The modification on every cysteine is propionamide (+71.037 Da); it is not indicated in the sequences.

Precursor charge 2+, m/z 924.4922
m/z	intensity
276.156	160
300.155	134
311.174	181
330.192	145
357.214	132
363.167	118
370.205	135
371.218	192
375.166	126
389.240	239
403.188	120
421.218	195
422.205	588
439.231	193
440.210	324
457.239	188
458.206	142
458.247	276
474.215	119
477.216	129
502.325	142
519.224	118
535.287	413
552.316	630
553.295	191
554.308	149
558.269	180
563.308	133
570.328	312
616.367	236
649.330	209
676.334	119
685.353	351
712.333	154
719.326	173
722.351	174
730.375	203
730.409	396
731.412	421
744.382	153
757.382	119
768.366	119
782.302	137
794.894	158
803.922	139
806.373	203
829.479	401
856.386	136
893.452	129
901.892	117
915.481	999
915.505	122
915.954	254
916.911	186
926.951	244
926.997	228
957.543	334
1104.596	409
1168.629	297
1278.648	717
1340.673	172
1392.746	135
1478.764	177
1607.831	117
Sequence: QIQSLCFQVNNLLEK [very strong]
Chemical formula: C81H134N22O25S
Calculated mass: 1846.9611 Da
Precursor mass error: +4.7 ppm
Bonds covered: 12 of 14
Taxon: Homo sapiens
Precursor neutral mass: 1846.970 Da
Residues the ladder does not order: Q1-I2, E14-K15
Fragment ions: 276.156 (y(2) +EK), 389.240 (y(3) +L), 502.325 (y(4) +L), 616.367 (y(5) +N), 730.409 (y(6) +N), 829.479 (y(7) +V), 957.543 (y(8) +Q), 1104.596 (y(9) +F), 1278.648 (y(10) +C), 1478.764 (y(12) +SL), 803.922 (y(13) 2+ +Q), 370.205 (b(3) +QIQ), 457.239 (b(4) +S), 570.328 (b(5) +L), 744.382 (b(6) +C), 439.231 (b(4)-H2O), 440.210 (b(4)-NH3), 552.316 (b(5)-H2O), 553.295 (b(5)-NH3), 915.481 (precursor-H2O 2+)

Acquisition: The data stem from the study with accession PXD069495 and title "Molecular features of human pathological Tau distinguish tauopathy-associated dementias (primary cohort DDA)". Sampled organism(s): Homo sapiens. Conditions of this sample: material: cerebral cortex; clinical group: chronic traumatic encephalopathy; extract: sarkosyl-insoluble fraction. The protease here was trypsin. Acquisition instrument: timsTOF Pro.